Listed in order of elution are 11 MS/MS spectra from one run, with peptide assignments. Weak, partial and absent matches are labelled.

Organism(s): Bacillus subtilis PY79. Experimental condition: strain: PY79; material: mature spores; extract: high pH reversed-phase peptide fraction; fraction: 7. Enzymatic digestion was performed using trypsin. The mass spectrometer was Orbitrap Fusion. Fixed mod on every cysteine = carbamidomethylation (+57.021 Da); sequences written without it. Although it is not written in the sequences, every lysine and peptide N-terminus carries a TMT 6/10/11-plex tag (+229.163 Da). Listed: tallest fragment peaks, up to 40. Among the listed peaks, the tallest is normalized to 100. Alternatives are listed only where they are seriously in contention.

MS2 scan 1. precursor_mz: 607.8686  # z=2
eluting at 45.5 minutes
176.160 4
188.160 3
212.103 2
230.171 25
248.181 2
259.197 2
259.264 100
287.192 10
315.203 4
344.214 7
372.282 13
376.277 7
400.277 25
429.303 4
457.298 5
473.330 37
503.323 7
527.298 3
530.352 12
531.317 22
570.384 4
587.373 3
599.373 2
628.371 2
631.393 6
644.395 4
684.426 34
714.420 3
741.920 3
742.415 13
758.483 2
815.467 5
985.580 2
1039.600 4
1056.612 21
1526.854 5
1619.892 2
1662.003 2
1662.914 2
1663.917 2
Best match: GLMPNPK
How sure: 99%
Lower-ranked matches: none found
Fragment matches: y1 (376.277), y2 (473.330), y3 (587.373), y4 (684.426), y5 (815.467), b1 (287.192), b2 (400.277), b3 (531.317), b4 (628.371), b5 (742.415), a1 (259.197), a2 (372.282), a3 (503.323), a5 (714.420), internal PN (212.103), cleaved tag (230.171)

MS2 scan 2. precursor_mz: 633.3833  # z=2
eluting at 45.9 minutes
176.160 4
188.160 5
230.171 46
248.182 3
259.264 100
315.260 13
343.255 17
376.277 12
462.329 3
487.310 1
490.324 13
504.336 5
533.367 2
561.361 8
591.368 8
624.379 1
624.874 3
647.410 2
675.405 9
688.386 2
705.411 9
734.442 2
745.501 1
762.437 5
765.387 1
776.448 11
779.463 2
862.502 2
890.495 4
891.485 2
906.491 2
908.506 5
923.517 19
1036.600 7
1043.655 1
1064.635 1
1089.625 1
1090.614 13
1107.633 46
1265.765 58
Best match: LFANSQK
How sure: 99%
Lower-ranked matches: none found
Fragment matches: y1 (376.277), y2 (504.336), y3 (591.368), y4 (705.411), y5 (776.448), y6 (923.517), b1 (343.255), b2 (490.324), b3 (561.361), b4 (675.405), b5 (762.437), b6 (890.495), y2-NH3 (487.310), y4-NH3 (688.386), y6-NH3 (906.491), a1 (315.260), a2 (462.329), a3 (533.367), a4 (647.410), a5 (734.442), a6 (862.502), precursor-H2O 2+ (624.379), precursor-NH3 2+ (624.874), precursor (1265.765), cleaved tag (230.171)

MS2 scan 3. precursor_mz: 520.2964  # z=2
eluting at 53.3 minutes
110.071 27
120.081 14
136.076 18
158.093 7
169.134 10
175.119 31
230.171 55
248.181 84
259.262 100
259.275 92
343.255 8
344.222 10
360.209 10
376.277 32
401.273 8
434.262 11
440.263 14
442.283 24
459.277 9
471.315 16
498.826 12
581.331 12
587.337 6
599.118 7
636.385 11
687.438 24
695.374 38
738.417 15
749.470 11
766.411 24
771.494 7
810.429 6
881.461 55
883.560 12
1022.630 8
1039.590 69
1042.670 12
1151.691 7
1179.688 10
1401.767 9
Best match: GFFNAVR
How sure: 90%
Lower-ranked matches: none found
Fragment matches: y1 (175.119), b2 (434.262), b3 (581.331), b4 (695.374), b5 (766.411), y1-NH3 (158.093), a5 (738.417), precursor (1039.590), Imm-F (120.081), cleaved tag (230.171)

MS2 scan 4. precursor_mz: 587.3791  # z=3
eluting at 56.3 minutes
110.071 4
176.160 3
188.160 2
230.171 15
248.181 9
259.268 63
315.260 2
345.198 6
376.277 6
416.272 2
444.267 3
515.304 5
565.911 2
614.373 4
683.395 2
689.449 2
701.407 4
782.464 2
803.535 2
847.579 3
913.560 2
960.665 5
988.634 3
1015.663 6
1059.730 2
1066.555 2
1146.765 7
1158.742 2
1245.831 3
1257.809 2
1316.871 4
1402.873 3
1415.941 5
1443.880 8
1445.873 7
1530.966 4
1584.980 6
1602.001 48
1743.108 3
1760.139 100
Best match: DVAVSVLNKK
How sure: 99%
Lower-ranked matches: none found
Fragment matches: y1 (376.277), y3 (847.579), y4 (960.665), y5 (1059.730), y6 (1146.765), y7 (1245.831), y8 (1316.871), y9 (1415.941), b1 (345.198), b2 (444.267), b3 (515.304), b4 (614.373), b5 (701.407), b7 (913.560), b5-H2O (683.395), b6-H2O (782.464), a2 (416.272), precursor (1760.139), cleaved tag (230.171)

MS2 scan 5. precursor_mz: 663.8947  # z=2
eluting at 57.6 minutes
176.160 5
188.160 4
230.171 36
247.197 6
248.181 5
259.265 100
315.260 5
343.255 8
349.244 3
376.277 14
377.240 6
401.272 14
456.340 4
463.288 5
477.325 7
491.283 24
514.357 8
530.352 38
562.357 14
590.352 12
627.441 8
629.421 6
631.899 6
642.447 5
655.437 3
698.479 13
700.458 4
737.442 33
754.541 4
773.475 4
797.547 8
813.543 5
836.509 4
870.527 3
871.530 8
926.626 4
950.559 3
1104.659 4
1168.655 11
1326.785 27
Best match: FNVPYTK
How sure: 99%
Lower-ranked matches: none found
Fragment matches: y1 (376.277), y2 (477.325), y4 (737.442), y5 (836.509), y6 (950.559), b1 (377.240), b2 (491.283), b3 (590.352), a1 (349.244), a2 (463.288), a3 (562.357), precursor (1326.785), cleaved tag (230.171)

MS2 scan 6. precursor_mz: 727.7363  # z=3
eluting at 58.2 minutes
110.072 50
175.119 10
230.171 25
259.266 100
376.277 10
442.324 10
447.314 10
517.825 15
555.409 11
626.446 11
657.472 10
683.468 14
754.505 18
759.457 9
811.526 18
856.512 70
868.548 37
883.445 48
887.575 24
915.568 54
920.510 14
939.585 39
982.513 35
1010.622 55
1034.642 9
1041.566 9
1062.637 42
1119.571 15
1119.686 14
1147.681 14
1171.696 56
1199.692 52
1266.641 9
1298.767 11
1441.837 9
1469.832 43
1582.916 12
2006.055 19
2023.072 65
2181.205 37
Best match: AKQEFHVGNLYFNR
How sure: 99%
Lower-ranked matches: none found
Fragment matches: y1 (175.119), y7 (883.445), y8 (982.513), y9 (1119.571), y10 (1266.641), b4 (915.568), b5 (1062.637), b6 (1199.692), b7 (1298.767), b9 (1469.832), b10 (1582.916), a4 (887.575), a5 (1034.642), a6 (1171.696), a9 (1441.837), precursor (2181.205), Imm-H (110.072), cleaved tag (230.171)
Probably mixed in: VIIAGAGGAAHLPGM(ox)TAAK/3 at m/z 727.43, with y1 (376.277), b2 (442.324), y2 (447.314), b3 (555.409), b4 (626.446), b5 (683.468), b6 (754.505), b7 (811.526), b8 (868.548), y7 (920.510), b9 (939.585), b10 (1010.622), b11 (1147.681)

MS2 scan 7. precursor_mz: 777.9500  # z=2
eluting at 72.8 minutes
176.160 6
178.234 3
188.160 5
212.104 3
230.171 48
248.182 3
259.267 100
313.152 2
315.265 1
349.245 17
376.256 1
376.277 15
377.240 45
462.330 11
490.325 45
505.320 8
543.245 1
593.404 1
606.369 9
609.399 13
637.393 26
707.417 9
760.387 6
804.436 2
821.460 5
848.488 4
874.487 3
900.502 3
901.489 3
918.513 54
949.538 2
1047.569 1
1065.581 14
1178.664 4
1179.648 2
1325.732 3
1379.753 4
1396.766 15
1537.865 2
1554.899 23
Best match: FLFPNTTEK
How sure: 99%
Lower-ranked matches: none found
Fragment matches: y1 (376.277), y2 (505.320), y3 (606.369), y4 (707.417), y5 (821.460), y6 (918.513), y7 (1065.581), y8 (1178.664), b1 (377.240), b2 (490.325), b3 (637.393), b5 (848.488), b6 (949.538), y5-NH3 (804.436), y6-H2O (900.502), y6-NH3 (901.489), y7-H2O (1047.569), a1 (349.245), a2 (462.330), a3 (609.399), precursor (1554.899), internal PN (212.104), internal PNT (313.152), internal PNTTE (543.245), cleaved tag (230.171)

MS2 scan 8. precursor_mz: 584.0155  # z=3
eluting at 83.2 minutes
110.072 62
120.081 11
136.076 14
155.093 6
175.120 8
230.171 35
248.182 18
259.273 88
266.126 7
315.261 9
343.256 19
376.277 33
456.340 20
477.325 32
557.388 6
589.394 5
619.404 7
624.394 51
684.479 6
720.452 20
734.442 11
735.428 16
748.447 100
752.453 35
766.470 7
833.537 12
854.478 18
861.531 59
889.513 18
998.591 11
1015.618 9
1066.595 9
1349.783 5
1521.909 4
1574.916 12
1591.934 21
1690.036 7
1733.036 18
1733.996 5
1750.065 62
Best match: LIEYIHQFTK
How sure: 98%
Lower-ranked matches: none found
Fragment matches: y1 (376.277), y2 (477.325), y3 (624.394), y4 (752.453), y5 (889.513), b1 (343.256), b2 (456.340), b4 (748.447), b5 (861.531), b6 (998.591), y4-H2O (734.442), y4-NH3 (735.428), a1 (315.261), a3 (557.388), a4 (720.452), a5 (833.537), internal HQ (266.126), Imm-H (110.072), Imm-F (120.081), Imm-Y (136.076), cleaved tag (230.171)

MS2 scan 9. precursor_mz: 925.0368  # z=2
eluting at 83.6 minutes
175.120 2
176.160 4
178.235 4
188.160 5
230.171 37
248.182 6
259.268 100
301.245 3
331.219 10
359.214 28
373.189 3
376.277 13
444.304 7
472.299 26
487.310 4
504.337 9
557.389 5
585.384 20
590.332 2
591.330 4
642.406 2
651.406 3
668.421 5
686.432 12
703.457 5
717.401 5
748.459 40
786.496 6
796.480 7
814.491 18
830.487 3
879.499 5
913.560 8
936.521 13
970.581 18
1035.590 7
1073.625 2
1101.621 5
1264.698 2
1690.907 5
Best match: ELLTQVGMPFQK
How sure: 99%
Lower-ranked matches: none found
Fragment matches: y1 (376.277), y2 (504.337), y3 (651.406), y4 (748.459), y5 (879.499), y6 (936.521), y7 (1035.590), y9 (1264.698), b1 (359.214), b2 (472.299), b3 (585.384), b4 (686.432), b5 (814.491), b6 (913.560), b7 (970.581), b8 (1101.621), y2-NH3 (487.310), b4-H2O (668.421), b5-H2O (796.480), a1 (331.219), a2 (444.304), a3 (557.389), a5 (786.496), a8 (1073.625), internal PFQ (373.189), cleaved tag (230.171)

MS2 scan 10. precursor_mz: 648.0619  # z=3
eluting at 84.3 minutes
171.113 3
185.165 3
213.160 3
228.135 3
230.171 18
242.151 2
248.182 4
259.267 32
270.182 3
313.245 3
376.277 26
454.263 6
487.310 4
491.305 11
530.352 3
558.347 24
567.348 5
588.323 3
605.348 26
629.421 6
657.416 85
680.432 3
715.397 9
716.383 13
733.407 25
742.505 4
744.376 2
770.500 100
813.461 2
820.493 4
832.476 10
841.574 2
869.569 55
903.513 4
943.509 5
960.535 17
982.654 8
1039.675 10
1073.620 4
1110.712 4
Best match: LGSAVIVLGAVQNDK
How sure: 99%
Lower-ranked matches: none found
Fragment matches: y1 (376.277), y2 (491.305), y3 (605.348), y4 (733.407), y5 (832.476), y6 (903.513), y7 (960.535), y8 (1073.620), b3 (487.310), b4 (558.347), b5 (657.416), b6 (770.500), b7 (869.569), b8 (982.654), b9 (1039.675), b10 (1110.712), y3-NH3 (588.323), y4-H2O (715.397), y4-NH3 (716.383), y7-NH3 (943.509), a4 (530.352), a5 (629.421), a6 (742.505), a7 (841.574), internal AV (171.113), internal VI-CO (185.165), internal VI (213.160), internal VQ (228.135), internal LGA (242.151), internal VLG (270.182), cleaved tag (230.171)

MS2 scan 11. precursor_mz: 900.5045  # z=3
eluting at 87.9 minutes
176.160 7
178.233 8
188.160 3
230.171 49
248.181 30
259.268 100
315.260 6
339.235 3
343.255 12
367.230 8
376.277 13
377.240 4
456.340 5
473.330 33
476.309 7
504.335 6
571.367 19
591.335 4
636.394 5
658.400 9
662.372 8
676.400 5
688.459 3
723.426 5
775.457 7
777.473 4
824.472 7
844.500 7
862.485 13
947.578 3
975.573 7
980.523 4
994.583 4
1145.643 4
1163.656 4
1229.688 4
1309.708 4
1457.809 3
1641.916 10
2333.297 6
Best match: HPLTDKGIEQFLADWNK
How sure: 60%
Lower-ranked matches: none found
Fragment matches: y1 (376.277), y3 (676.400), y16 (2333.297), b1 (367.230), a1 (339.235), cleaved tag (230.171)